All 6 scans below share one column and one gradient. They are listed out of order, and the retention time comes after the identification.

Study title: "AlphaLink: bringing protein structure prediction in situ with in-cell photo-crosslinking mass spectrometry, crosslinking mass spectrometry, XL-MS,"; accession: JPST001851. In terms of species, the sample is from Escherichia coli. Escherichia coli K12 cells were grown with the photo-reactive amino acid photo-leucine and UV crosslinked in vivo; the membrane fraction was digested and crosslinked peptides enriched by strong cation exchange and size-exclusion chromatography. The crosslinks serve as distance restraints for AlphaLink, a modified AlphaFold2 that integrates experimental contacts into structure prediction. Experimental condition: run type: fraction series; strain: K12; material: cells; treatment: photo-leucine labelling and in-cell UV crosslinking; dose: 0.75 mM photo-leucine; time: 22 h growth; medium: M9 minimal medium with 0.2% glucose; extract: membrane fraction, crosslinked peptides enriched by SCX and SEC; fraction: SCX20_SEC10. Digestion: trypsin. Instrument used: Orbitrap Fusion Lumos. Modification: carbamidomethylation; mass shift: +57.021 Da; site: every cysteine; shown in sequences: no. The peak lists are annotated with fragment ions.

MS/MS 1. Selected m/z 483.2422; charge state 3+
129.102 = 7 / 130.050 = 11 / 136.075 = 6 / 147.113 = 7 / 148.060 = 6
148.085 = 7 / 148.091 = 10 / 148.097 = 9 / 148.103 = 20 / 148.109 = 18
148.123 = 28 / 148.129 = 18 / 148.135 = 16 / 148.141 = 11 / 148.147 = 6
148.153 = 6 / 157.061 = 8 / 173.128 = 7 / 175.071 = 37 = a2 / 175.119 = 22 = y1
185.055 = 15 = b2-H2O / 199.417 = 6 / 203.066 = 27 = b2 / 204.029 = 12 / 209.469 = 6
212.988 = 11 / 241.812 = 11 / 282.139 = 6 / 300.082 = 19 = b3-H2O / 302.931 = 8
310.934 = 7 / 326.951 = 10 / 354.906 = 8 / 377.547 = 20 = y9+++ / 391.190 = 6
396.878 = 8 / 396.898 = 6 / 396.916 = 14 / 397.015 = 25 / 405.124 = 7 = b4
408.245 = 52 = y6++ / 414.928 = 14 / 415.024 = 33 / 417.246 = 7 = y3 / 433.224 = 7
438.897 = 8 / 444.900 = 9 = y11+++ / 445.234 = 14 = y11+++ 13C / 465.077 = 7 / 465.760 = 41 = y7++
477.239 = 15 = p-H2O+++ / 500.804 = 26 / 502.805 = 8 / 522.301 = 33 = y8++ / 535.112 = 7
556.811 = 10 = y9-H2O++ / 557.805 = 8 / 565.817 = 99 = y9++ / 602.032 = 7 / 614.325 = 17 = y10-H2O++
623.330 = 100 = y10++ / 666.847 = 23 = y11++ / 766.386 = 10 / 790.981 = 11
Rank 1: DSDSLDKNRLER, probability 99%
Retention time: 20.3 min

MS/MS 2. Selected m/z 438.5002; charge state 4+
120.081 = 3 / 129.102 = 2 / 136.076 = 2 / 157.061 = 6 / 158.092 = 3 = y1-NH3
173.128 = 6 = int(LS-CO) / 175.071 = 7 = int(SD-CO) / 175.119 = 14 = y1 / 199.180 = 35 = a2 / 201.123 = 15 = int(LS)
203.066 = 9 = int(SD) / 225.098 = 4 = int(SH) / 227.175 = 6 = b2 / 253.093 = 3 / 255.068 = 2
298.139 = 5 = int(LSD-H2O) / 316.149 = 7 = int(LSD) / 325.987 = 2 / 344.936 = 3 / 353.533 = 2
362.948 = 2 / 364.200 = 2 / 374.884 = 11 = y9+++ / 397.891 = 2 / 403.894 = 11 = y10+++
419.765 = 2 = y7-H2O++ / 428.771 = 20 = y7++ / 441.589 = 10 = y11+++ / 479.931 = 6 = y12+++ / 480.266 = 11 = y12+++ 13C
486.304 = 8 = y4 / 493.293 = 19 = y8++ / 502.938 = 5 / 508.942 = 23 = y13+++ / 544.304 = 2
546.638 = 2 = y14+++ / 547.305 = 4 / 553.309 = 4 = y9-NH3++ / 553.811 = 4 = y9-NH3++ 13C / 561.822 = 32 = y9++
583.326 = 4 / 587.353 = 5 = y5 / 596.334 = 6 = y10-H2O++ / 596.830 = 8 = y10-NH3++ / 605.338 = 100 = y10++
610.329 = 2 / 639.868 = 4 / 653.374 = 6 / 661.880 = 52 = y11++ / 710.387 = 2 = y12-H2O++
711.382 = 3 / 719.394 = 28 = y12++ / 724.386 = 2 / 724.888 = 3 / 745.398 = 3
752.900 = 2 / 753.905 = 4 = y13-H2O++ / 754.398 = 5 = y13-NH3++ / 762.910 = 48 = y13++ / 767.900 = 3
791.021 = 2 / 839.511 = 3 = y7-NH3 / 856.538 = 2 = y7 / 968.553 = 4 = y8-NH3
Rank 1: LLSDISHELRTPLTR, probability 99%
Retention time: 46.3 min

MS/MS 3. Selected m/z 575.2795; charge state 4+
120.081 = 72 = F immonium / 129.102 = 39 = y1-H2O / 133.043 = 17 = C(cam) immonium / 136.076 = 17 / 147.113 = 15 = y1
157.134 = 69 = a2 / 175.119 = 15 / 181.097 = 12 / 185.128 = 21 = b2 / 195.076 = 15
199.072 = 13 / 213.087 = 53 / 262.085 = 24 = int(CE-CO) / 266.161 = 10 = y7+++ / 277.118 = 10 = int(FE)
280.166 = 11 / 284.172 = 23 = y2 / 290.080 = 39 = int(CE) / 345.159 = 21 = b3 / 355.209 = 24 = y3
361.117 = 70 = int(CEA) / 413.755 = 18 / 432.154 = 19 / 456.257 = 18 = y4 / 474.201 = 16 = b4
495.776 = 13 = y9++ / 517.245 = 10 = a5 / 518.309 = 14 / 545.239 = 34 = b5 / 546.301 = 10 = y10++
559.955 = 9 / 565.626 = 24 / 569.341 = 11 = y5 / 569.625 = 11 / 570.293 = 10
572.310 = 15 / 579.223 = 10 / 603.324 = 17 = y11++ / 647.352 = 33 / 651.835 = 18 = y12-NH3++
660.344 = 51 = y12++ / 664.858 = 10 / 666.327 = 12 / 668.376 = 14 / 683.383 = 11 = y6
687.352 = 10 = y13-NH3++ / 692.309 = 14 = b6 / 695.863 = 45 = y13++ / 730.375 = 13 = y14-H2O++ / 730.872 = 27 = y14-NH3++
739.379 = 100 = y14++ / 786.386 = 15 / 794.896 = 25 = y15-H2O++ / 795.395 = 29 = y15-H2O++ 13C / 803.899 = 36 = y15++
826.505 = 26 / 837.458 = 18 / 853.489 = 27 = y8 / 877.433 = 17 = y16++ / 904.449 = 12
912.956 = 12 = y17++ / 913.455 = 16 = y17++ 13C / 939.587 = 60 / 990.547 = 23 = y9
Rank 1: AICEAFESANNTHGLNLTAHK, probability 99%
Retention time: 37.8 min

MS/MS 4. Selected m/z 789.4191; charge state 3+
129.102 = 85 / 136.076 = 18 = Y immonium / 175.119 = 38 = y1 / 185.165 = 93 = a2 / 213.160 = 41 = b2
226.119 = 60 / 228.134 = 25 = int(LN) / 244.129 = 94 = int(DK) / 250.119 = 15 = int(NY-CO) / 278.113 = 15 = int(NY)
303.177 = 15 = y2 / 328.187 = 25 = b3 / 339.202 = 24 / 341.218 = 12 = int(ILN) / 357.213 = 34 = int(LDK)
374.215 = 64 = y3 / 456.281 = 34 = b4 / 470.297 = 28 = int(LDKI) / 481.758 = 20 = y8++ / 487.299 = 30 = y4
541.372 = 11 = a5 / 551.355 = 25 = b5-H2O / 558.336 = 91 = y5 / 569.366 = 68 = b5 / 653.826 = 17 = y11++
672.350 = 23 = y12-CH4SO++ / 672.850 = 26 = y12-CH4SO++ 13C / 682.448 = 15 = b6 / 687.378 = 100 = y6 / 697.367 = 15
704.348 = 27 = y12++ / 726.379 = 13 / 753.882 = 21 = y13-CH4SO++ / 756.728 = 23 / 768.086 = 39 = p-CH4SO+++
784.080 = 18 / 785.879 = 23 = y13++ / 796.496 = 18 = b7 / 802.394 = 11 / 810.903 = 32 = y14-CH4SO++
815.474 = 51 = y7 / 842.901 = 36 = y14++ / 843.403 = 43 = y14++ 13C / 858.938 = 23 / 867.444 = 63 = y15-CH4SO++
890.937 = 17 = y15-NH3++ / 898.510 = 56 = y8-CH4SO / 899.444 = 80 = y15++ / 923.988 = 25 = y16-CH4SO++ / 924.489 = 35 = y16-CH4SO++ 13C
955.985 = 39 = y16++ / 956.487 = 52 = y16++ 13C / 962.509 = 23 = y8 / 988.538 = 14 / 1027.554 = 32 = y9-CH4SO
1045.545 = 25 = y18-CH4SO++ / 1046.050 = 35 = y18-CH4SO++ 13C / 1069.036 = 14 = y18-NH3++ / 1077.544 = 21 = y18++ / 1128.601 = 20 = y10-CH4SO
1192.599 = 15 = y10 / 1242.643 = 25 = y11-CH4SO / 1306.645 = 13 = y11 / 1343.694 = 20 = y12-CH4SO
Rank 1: VLDKILNYTNTEM[+15.9949]KEAIAQR, probability 99%
Retention time: 43.3 min

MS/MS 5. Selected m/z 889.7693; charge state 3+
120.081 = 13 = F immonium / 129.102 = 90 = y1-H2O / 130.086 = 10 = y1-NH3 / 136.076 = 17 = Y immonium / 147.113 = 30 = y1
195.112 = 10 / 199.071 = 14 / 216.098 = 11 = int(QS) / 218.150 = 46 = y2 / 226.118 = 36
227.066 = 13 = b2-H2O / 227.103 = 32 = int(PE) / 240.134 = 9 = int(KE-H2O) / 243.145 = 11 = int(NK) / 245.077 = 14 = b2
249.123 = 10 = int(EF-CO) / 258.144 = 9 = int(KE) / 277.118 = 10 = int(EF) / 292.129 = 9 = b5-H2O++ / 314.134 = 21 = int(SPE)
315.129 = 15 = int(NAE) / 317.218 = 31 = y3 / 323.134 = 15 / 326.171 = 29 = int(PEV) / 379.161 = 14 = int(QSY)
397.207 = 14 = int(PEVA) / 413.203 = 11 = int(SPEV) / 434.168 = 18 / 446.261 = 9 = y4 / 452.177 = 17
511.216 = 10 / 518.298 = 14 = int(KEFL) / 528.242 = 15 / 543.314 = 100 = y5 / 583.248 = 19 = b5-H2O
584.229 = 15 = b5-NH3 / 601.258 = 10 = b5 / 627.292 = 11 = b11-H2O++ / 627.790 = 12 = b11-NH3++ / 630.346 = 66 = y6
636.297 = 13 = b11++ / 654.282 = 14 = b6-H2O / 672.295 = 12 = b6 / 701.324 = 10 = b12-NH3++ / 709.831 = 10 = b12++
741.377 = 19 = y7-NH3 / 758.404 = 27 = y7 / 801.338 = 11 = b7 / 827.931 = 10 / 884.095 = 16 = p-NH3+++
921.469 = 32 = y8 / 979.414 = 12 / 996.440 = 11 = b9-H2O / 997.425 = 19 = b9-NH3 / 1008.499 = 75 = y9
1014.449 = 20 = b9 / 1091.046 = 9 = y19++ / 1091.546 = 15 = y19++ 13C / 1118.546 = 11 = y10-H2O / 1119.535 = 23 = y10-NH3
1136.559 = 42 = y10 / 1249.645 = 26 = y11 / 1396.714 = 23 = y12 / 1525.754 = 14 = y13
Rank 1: EDNKNAENVKEFLQSYQSPEVAK, probability 99%
Retention time: 46.8 min

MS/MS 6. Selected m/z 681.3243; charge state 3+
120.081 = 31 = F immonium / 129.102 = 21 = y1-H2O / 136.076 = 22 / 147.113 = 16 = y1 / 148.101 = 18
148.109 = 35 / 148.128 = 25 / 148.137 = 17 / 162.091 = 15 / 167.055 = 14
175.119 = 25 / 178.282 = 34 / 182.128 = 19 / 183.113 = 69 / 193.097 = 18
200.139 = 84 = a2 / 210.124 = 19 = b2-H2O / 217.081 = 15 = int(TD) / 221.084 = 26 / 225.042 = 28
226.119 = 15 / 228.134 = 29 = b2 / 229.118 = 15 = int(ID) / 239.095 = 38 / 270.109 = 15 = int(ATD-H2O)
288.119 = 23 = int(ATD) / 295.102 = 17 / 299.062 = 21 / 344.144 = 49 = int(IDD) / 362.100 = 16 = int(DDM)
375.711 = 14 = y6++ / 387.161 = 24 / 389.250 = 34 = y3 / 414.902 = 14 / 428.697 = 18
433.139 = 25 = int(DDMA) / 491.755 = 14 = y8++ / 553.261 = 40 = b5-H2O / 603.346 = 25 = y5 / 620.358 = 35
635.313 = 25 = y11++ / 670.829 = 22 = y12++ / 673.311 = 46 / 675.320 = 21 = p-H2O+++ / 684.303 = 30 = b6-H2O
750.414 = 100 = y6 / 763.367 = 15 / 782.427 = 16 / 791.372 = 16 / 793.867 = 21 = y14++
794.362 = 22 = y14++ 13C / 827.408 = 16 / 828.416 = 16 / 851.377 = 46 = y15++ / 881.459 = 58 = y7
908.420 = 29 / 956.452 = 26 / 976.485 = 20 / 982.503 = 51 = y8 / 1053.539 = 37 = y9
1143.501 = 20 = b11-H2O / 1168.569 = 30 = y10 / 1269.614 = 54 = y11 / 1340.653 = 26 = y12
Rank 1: QVIDDMATDATMFDVNKK, probability 99%
Retention time: 54.5 min